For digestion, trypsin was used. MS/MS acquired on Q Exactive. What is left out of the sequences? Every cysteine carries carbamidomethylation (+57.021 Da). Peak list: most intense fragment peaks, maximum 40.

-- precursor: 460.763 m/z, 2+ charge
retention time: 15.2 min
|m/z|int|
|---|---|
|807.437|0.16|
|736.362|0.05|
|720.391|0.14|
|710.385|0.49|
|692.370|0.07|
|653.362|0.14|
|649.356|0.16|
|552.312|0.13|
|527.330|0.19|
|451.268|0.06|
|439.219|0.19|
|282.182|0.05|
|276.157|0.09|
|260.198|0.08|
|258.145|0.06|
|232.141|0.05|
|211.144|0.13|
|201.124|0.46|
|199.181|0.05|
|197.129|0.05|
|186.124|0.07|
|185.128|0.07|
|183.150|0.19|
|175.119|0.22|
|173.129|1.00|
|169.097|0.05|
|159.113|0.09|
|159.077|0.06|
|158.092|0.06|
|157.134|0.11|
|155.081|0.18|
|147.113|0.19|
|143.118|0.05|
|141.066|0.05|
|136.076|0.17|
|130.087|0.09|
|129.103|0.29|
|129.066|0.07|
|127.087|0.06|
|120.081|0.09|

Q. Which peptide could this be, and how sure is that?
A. LPGTTIYR
Confidence in the match: good

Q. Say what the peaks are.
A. 175.12 (y1), 451.27 (y3), 552.31 (y4), 653.36 (y5), 710.39 (y6), 807.44 (y7), 211.14 (b2), 158.09 (y1-NH3), 692.37 (y6-H2O), 183.15 (a2), 136.08 (immonium Y)

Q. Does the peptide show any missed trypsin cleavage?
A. The peptide contains none.

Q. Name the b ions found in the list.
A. b2.

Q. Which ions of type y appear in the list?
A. y1, y3, y4, y5, y6 and y7.

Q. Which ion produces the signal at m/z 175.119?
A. The ion y1 gives the peak at m/z 175.119; it corresponds to the last residue (R), charge 1+.